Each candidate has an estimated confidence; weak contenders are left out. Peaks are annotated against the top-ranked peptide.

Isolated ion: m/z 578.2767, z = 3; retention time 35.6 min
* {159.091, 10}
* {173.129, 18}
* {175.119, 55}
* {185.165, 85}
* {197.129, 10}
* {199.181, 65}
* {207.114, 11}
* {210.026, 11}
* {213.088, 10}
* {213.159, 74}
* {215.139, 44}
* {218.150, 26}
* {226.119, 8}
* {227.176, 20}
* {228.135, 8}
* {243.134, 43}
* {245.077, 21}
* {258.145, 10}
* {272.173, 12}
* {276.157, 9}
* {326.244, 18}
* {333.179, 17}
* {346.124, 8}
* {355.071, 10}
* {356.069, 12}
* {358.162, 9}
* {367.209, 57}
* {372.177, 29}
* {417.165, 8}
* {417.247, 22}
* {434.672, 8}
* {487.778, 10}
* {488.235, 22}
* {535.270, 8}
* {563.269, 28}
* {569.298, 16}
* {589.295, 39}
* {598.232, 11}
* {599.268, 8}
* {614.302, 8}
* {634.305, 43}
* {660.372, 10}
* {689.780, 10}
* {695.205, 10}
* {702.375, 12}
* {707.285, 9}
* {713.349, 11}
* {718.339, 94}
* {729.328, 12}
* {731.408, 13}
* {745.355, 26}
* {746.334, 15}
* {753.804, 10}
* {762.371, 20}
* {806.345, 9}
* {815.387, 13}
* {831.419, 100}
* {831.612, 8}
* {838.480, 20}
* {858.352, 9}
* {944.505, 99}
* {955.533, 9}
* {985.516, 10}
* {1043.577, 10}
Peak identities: 218.150 y2+; 333.179 y3+; 563.269 y5+; 634.305 y6+; 762.371 y7+; 243.134 b2+; 372.177 b3+; 614.302 b5+; 729.328 b6+; 215.139 a2+
Candidate: LEELEDELQATEDAK
Chance of being right: 99%
Mods: none | Elemental formula: C72H117N17O32 | Monoisotopic mass: 1731.8051 Da | Explained intensity: 18% | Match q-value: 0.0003 | Measured neutral mass: 1731.808 Da | Residues the ladder does not order: L1-E2, L4-E5, E7-L8, T11-E12, A14-K15

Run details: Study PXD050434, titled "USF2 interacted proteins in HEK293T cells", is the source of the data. The sample was taken from Homo sapiens. The sample: strain: HEK293T; material: cells; genotype: overexpression of GFP-USF2; treatment: GFP-Trap pull-down (bait GFP-USF2); extract: GFP-Trap eluate. The protease here was trypsin. Note that the data were acquired on Orbitrap Exploris 240 with HCD fragmentation.